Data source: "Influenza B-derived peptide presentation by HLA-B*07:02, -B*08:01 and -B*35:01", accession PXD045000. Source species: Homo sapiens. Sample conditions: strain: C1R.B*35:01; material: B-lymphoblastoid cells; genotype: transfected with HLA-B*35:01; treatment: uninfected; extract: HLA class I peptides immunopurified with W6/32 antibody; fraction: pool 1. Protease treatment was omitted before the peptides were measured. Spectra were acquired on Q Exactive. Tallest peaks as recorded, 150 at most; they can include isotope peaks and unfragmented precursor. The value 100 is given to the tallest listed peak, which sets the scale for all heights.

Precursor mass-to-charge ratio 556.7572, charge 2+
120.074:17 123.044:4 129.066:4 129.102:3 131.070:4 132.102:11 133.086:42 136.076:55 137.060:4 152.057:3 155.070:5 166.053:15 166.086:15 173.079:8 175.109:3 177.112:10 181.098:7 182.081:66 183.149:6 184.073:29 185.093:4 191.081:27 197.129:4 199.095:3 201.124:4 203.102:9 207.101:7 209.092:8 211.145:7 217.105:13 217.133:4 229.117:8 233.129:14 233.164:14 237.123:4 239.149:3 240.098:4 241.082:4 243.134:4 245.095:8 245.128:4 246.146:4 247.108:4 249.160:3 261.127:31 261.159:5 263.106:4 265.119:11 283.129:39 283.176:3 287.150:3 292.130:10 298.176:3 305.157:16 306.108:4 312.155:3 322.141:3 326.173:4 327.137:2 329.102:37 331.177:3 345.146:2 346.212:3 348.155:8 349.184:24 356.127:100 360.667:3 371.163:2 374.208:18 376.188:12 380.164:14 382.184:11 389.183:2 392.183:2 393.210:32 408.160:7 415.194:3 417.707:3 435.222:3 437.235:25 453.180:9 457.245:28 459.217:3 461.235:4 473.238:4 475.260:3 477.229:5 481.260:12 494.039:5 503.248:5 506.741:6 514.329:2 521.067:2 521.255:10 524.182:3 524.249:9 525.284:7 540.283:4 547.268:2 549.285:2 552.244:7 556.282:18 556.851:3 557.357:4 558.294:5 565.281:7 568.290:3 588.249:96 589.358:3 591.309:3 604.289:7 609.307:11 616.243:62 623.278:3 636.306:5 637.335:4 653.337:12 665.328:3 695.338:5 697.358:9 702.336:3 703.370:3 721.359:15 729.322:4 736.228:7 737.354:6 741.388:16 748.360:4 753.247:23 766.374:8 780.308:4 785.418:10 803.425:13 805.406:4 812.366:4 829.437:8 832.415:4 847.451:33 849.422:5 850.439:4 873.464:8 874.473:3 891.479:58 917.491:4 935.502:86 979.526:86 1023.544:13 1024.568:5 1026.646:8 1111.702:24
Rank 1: (pyro)-QPM(ox)PYLTTY
Confidence: 0.99
Competing matches: none found
Mods: cyclisation to pyroglutamate on the N-terminus and oxidation on M3
Chemical formula: C52H73N9O16S
Monoisotopic mass: 1111.4896 Da
Error: +9.2 ppm
Share of listed intensity explained: 30%
Bond coverage: 7 of 8
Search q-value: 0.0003
Protein: YTH domain-containing family protein 3 (YTHDF3, Q7Z739)
Location: 82-90
Explained peaks: 356.13 b3+, 588.25 a5+, 182.08 y1+, 616.24 b5+, 136.08 Y immonium, 283.13 y2+, 191.08 b2-H2O+, 374.21 PYL internal, 265.12 y2-H2O+, 292.13 b3-CH4SO+, 453.18 b4+, 766.37 b7-CH4SO+, 209.09 b2+, 408.16 M(ox)PY internal, 552.24 b5-CH4SO+, 181.10 a2+, 812.37 b7-H2O+, 729.32 b6+, 665.33 b6-CH4SO+, 389.18 b4-CH4SO+